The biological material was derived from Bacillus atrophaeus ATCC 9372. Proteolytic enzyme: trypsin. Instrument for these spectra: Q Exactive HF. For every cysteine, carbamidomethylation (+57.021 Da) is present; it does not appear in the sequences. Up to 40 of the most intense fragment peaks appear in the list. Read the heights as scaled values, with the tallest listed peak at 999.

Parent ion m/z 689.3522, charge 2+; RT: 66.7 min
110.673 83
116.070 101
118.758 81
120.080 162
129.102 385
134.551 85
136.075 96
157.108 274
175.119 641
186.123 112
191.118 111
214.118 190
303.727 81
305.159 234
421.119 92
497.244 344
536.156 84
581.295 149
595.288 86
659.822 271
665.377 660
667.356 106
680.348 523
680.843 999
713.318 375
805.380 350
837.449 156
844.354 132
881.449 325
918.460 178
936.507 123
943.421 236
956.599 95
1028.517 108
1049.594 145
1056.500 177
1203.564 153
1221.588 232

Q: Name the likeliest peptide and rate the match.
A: RPQDTDMVIFR, probability 0.99

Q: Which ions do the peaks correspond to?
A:
| m/z | ion |
|---|---|
| 120.080 | imm(F) |
| 157.108 | y1-H2O |
| 175.119 | y1 |
| 305.159 | y2-NH3 |
| 497.244 | b4 |
| 665.377 | y5 |
| 680.348 | prec-H2O^2+ |
| 680.843 | prec-NH3^2+ |
| 713.318 | b6 |
| 844.354 | b7 |
| 881.449 | y7 |
| 943.421 | b8 |
| 1028.517 | a9 |
| 1056.500 | b9 |
| 1203.564 | b10 |
| 1221.588 | y10 |

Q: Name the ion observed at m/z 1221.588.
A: m/z 1221.588 is assigned as y10, that is, the last 10 residues (PQDTDMVIFR), charge 1+.

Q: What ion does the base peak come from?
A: It is prec-NH3^2+ at m/z 680.843: the whole peptide after loss of ammonia.

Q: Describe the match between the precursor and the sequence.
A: theoretical_mz=689.3508; error=+2.0 ppm.

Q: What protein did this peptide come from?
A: Isocitrate dehydrogenase [NADP] (BATR1942_12350, A0ABM5M049), residues 134 to 144.